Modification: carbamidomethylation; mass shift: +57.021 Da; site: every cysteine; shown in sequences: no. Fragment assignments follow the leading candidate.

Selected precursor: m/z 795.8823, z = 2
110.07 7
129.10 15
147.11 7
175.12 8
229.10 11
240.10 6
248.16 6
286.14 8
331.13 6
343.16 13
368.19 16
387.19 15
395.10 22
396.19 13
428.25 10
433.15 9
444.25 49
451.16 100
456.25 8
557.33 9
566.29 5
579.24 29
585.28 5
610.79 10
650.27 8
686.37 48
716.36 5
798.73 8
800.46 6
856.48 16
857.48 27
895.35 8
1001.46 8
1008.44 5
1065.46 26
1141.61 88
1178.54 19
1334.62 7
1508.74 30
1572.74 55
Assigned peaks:
mz,ion
579.24,y4
1065.46,y9
1178.54,y10
396.19,b4-NH3
650.27,y5
175.12,y1
895.35,y7
1001.46,y9-CH4SO
1334.62,y12
240.10,b2-NH3
566.29,b6-NH3
1008.44,y8
ID: QQGVLGLNMAPCM[+15.9949]R
Match confidence: 99%
Other candidates: -
Mods: oxidation on M13
Theoretical neutral mass: 1589.7476 Da
Error: +1.5 ppm
Matched intensity: 19%
Species: Homo sapiens
Observed mass: 1589.750 Da
Stretches of unproven order: G3-V4, N8-M9, P11-M13

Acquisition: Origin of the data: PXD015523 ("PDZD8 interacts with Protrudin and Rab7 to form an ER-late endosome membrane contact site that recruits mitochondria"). The specimen is from Homo sapiens. The digesting enzyme was trypsin. The experiment used Q Exactive Plus as its mass spectrometer. The peak lists were processed by MaxQuant, which moves fragments of known charge to their 1+ m/z.